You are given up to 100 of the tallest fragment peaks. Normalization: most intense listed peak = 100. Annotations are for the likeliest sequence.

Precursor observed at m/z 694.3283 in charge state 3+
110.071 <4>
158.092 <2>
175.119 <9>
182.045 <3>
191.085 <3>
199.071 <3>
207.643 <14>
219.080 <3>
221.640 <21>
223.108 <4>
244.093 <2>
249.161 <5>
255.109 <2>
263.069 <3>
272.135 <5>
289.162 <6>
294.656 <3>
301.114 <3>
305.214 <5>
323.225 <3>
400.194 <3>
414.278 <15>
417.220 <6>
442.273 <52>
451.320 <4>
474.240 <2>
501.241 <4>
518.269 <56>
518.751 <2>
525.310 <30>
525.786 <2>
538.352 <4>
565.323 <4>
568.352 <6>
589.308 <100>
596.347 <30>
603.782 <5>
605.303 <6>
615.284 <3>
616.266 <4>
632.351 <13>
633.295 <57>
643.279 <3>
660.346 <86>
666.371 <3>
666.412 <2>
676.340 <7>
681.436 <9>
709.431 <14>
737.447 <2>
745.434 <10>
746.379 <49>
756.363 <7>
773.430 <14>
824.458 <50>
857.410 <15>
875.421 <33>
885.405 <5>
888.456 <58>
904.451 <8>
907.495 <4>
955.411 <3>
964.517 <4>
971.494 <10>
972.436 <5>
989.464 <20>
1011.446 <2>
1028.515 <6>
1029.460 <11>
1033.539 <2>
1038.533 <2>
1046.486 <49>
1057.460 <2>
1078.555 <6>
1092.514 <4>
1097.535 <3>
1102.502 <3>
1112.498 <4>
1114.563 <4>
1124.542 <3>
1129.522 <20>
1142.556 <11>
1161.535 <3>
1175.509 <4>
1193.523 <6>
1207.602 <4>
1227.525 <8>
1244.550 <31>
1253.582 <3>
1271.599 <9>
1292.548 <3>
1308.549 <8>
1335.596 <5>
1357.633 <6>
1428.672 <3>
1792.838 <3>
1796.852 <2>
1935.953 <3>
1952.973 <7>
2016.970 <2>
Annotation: y1+ +R = 175.119, y2+ +N = 289.162, y3+ +Q = 417.220, y4+ +T = 518.269, y5+ +D = 633.295, y6+ +I = 746.379, y7+ +E = 875.421, y8+ +N = 989.464, y9+ +G = 1046.486, y10+ +M[Oxidation] = 1193.523, y11+ +D = 1308.549, b1+ +[TMTpro]-H = 442.273, b1++ = 221.640, b2+ +M[Oxidation] = 589.308, b3+ +A = 660.346, b4+ +L = 773.430, b5+ +D = 888.456, b7+ +M[Oxidation]G = 1092.514, b8++ +N = 603.782, b9+ +E = 1335.596, y1-NH3+ = 158.092, y2-NH3+ = 272.135, y3-NH3+ = 400.194, y4-NH3+ = 501.241, y5-H2O+ = 615.284, y5-NH3+ = 616.266, y7-H2O+ = 857.410, y8-NH3+ = 972.436, y9-NH3+ = 1029.460, y10-CH4SO+ = 1129.522, y10-H2O+ = 1175.509, y11-CH4SO+ = 1244.550, y12-CH4SO+ = 1357.633, y13-CH4SO+ = 1428.672, b2-CH4SO+ = 525.310, b3-CH4SO+ = 596.347, b4-CH4SO+ = 709.431, b5-CH4SO+ = 824.458, b6-CH4SO+ = 971.494, b7-CH4SO+ = 1028.515, b8-CH4SO+ = 1142.556, b9-CH4SO+ = 1271.599, a1+ = 414.278, a3+ = 632.351, a4+ = 745.434, internal M[Oxidation]A-CO = 191.085, internal M[Oxidation]A = 219.080, internal NE = 244.093, internal DM[Oxidation] = 263.069, internal GNE = 301.114, imm(H) = 110.071, intact tag = 305.214
Peptide call: [TMTpro]-HM[Oxidation]ALDM[Oxidation]GNEIDTQNR
Conf.: near certain, 99%
Modifications: a TMTpro tag on the N-terminus, oxidation on M2 and oxidation on M6 | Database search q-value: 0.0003 | Protein: Synaptosomal-associated protein 25 (Snap25, P60881) | Location: 162-176 | Species: Rattus norvegicus

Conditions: Sample: Rattus norvegicus. Digestion was done with trypsin. For these measurements the instrument was Q Exactive HF.